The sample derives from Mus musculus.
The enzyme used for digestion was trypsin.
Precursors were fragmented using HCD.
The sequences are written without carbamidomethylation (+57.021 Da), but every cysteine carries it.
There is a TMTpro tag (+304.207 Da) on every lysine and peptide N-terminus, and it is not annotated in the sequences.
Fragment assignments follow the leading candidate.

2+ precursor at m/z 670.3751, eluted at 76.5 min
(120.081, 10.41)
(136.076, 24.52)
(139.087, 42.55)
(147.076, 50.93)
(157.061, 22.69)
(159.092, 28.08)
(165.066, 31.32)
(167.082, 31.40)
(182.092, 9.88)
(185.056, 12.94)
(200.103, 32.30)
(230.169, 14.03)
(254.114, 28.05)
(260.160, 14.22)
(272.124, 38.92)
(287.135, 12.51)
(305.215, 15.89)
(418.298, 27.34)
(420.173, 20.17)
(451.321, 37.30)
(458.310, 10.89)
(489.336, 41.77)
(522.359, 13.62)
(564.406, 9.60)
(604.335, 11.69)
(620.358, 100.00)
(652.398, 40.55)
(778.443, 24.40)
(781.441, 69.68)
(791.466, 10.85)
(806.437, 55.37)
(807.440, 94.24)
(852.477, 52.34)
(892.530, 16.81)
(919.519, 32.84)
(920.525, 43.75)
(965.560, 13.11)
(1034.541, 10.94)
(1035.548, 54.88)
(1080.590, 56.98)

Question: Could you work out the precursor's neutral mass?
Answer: 1338.736 Da; that is (m/z − 1.00728) times 2.

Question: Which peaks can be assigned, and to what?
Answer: [(147.076, "y(1) +Q"), (260.160, "y(2) +L"), (489.336, "b(2) +AL"), (652.398, "b(3) +Y"), (781.441, "b(4) +E"), (852.477, "b(5) +A"), (965.560, "b(6) +L"), (1080.590, "b(7) +D"), (136.076, "imm Y"), (305.215, "cleaved tag")]

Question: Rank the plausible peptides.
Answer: ALYEALDLQ - 98%

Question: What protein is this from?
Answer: Farnesyl pyrophosphate synthase (Fdps, Q920E5), residues 303 to 311.

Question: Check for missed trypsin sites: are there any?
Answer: None were missed.

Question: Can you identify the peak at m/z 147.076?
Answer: At m/z 147.076: y(1), corresponding to the last residue (Q), charge 1+.

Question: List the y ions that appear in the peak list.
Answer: y1 and y2.